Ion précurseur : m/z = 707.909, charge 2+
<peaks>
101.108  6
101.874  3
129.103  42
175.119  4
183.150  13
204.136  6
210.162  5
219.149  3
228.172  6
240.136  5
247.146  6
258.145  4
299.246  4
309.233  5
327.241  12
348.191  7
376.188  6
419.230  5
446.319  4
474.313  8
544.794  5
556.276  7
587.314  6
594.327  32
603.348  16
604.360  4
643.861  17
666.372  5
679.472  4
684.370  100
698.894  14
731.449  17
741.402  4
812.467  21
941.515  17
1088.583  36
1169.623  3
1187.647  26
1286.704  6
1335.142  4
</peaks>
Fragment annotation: [(204.136, "y2"), (348.191, "y4"), (419.230, "y5"), (587.314, "y7"), (684.370, "y8"), (812.467, "y9"), (941.515, "y10"), (1088.583, "y11"), (544.794, "y11^2+"), (1187.647, "y12"), (594.327, "y12^2+"), (1286.704, "y13"), (643.861, "y13^2+"), (228.172, "b2"), (327.241, "b3"), (474.313, "b4"), (603.348, "b5"), (731.449, "b6"), (129.103, "y1-H2O"), (1169.623, "y12-H2O"), (210.162, "b2-H2O"), (309.233, "b3-H2O"), (101.108, "a1"), (299.246, "a3"), (219.149, "internal-VF-CO"), (240.136, "internal-PAA"), (247.146, "internal-VF"), (258.145, "internal-EK"), (376.188, "internal-VFE")]
Leading candidate: KVVFEKPPAAGSGK
Chance of being right: 99%
Mods: none
Theoretical neutral mass: 1413.7980 Da
Cleavages seen: 10 of 13
Source protein: Quinonprotein alcohol dehydrogenase-like superfamily (DEACI_2537, A0A8S0XXM2)
Residues: 85-98

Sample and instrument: The biological source of the sample is Acididesulfobacillus acetoxydans. Sample conditions: strain: DSM 29876; material: cells; medium: anoxic basal medium with glycerol and yeast extract; time: mid-exponential phase; treatment: nitrate as electron acceptor (20 mM nitrate). The protease used was trypsin. The measurements used Orbitrap Exploris 480 as the mass spectrometer and HCD for fragmentation.